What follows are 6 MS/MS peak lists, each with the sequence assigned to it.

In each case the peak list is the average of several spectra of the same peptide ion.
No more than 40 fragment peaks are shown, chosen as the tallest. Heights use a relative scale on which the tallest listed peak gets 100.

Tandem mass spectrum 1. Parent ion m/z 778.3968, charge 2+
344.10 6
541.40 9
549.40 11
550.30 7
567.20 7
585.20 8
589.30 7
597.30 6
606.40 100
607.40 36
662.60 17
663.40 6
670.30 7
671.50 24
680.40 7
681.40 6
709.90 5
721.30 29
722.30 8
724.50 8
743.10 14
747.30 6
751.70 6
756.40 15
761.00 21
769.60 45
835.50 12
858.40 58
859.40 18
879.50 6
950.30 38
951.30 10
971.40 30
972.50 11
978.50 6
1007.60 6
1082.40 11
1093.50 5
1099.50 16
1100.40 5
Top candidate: TIEIQIHDGPYNR, 99%
Explained intensity: 82%
Explained peaks: b3 (344.10), y9-H2O++ (541.40), y4 (549.40), b5-H2O (567.20), b5 (585.20), y5-NH3 (589.30), y5 (606.40), y5 M+1 (607.40), y11-H2O++ (662.60), a6 (670.30), y11++ (671.50), b6-H2O (680.40), y6 (721.30), y6 M+1 (722.30), precursor-H2O++ (769.60), b7 (835.50), y7 (858.40), y7 M+1 (859.40), b8 (950.30), b8 M+1 (951.30), y8 (971.40), y8 M+1 (972.50), b9 (1007.60), y9-NH3 (1082.40), y9 (1099.50), y9 M+1 (1100.40)

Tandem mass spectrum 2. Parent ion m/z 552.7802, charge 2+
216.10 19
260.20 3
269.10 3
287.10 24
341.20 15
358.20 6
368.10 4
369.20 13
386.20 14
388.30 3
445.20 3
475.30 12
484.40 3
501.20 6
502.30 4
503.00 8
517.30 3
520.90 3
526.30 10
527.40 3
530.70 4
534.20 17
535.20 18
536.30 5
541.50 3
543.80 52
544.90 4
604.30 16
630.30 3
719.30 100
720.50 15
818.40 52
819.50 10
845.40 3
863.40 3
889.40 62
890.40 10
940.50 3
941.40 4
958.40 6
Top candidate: TNAVDESQLK, 99%
Explained intensity: 79%
Explained peaks: b2 (216.10), y2 (260.20), b3-H2O (269.10), b3 (287.10), a4 (358.20), b4-H2O (368.10), b4-NH3 (369.20), b4 (386.20), y3 (388.30), y8++ (445.20), y4 (475.30), b5 (501.20), precursor-H2O++ (543.80), y5 (604.30), b6 (630.30), y6 (719.30), y7 (818.40), y7 M+1 (819.50), b8 (845.40), y8 (889.40), y8 M+1 (890.40), b9-H2O (940.50), b9-NH3 (941.40), b9 (958.40)

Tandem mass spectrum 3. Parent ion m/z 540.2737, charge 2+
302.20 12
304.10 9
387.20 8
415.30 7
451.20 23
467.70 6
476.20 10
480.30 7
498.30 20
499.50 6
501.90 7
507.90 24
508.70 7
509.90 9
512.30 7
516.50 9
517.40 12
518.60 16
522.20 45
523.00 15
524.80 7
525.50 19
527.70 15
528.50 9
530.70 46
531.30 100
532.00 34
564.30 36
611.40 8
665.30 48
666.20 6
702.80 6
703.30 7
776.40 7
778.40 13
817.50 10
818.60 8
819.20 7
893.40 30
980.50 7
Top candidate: VSDLTLM(+15.99)ER, 99%
Explained intensity: 49%
Explained peaks: b3 (302.20), y2 (304.10), a4 (387.20), b4 (415.30), y3 (451.20), b5-H2O (498.30), precursor-H2O++ (531.30), y4 (564.30), b6-H2O (611.40), y5 (665.30), y5 M+1 (666.20), b7 (776.40), y6 (778.40), y7 (893.40), y8 (980.50)

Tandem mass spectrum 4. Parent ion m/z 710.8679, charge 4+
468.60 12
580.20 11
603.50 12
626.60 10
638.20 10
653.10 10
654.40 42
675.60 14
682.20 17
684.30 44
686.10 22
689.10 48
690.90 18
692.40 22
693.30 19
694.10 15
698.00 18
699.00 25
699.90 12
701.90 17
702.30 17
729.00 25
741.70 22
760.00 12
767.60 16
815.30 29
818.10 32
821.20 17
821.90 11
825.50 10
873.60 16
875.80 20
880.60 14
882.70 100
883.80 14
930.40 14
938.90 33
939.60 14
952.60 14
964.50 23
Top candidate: TDYPAAC(+57.02)NAIETLLINEAVLSSHLPK, 90%
Explained intensity: 30%
Explained peaks: y12++ or b12++ (654.40), y14++ or b14++ (767.60), y15++ (818.10), y8 (880.60), y16++ (882.70), y17++ (938.90), b9 (964.50)

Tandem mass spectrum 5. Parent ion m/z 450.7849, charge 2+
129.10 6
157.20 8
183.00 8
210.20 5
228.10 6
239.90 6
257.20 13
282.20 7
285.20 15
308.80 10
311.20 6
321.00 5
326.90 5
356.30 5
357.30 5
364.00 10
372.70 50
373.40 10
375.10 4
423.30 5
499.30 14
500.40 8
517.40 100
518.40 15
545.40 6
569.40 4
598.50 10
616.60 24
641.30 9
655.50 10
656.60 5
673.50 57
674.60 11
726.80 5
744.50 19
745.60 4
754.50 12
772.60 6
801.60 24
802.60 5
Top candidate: VGAGVTRLK, 99%
Explained intensity: 82%
Explained peaks: b2 (157.20), b3-H2O (210.20), b3 (228.10), a4 (257.20), b4 (285.20), y5++ (308.80), a5 (356.30), y7-H2O++ (364.00), y7++ (372.70), y4-H2O (499.30), y4 (517.40), y4 M+1 (518.40), y5-H2O (598.50), y5 (616.60), b7 (641.30), y6-H2O (655.50), y6-H2O M+1 (656.60), y6 (673.50), y6 M+1 (674.60), y7 (744.50), y7 M+1 (745.60), b8 (754.50), y8 (801.60), y8 M+1 (802.60)

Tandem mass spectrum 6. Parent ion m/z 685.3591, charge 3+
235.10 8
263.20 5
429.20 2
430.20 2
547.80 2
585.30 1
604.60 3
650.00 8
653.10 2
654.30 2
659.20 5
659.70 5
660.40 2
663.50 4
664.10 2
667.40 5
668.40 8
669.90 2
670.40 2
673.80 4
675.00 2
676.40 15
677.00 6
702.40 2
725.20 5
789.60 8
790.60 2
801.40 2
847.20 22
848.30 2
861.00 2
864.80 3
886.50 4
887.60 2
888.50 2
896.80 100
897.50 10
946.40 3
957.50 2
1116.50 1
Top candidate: YVVDELQIHAPIPGM(+15.99)EVK, 99%
Explained intensity: 64%
Explained peaks: a2 (235.10), b2 (263.20), y11++ (604.60), y12++ (668.40), y6 (676.40), y13++ (725.20), y15++ (847.20), y8 (886.50), y16++ (896.80)

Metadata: Sample origin: Schizosaccharomyces pombe. Fragmentation mode: CID. MS2 resolution: low (0.5 m/z tolerance).